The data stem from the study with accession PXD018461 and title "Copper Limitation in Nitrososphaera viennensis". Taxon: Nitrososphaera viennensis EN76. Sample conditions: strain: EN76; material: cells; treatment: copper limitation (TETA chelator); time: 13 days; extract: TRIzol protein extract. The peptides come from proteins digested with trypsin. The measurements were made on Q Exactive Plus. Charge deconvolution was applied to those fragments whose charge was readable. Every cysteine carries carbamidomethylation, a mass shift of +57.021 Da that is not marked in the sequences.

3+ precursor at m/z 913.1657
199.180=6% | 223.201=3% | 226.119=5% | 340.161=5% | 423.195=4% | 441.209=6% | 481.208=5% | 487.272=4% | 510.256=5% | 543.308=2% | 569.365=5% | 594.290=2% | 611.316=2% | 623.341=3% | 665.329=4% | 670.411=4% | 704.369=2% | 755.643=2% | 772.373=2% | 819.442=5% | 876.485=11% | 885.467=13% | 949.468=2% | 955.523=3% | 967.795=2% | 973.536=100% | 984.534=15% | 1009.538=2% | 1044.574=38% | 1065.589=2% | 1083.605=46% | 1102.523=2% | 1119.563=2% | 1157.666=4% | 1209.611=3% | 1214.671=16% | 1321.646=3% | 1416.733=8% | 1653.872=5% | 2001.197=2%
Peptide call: GGDIATKEIVVPAGNTGIAPGPVLSEFK
ID confidence: probable, 90%
Other possibilities: none
Modified residues: none
Chemical formula: C123H201N31O39
Mass error: +2.0 ppm
Share of listed intensity explained: 77%
Backbone bonds with an ion: 10 of 27
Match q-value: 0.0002
Protein's organism: Nitrososphaera viennensis
Neutral mass: 2736.475 Da
What each peak is: int. PAG 226.12; int. PAGN 340.16; int. PAGNT 441.21; y9 2+ 487.27; y4 510.26; y5 623.34; y8 876.49; b9 885.47; y9-H2O 955.52; y9 973.54; b10 984.53; y10 1044.57; b11-H2O 1065.59; b11 1083.61; y11 1157.67; y12 1214.67